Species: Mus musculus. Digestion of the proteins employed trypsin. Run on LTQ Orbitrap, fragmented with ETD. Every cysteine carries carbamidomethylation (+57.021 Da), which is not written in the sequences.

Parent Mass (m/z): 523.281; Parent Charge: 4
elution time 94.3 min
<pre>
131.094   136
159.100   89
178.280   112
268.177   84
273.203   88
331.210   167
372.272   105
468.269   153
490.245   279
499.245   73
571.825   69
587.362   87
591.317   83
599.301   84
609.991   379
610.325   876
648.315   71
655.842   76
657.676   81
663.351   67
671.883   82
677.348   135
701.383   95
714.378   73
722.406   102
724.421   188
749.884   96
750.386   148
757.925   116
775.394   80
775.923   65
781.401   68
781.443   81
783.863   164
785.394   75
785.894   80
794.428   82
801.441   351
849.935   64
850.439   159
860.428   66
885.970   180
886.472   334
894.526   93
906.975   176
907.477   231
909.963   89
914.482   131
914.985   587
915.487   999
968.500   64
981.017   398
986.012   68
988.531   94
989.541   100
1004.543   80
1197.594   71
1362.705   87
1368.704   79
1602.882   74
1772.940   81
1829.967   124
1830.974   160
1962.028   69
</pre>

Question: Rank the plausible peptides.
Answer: VRVNTHGIFTISTASMVEK
Chance of being right: 99%
Also possible: none

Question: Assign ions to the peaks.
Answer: 981.02 c18 2+ | 801.44 c15 2+ | 490.25 z4 | 724.42 c6 | 1830.97 c17-H | 131.09 z1 | 757.93 c14 2+ | 372.27 c3 | 722.41 c13 2+ | 894.53 c8 | 909.96 z17 2+ | 273.20 c2 | 587.36 c5 | 599.30 z11 2+ | 671.88 c12 2+ | 781.44 c7 | 1368.70 z13+H | 655.84 z12 2+ | 648.32 z6 | 1197.59 z11 | 571.83 c10 2+ | 860.43 z16 2+

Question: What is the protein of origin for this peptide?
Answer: Heat shock protein 105 kDa (Hsph1, Q61699), residues 482 to 500.

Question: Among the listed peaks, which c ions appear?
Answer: c2, c3, c5, c6, c7, c8, c10, c12, c13, c14, c15 and c18.

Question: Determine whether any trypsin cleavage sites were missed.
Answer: 1, on the C-terminal side of R2.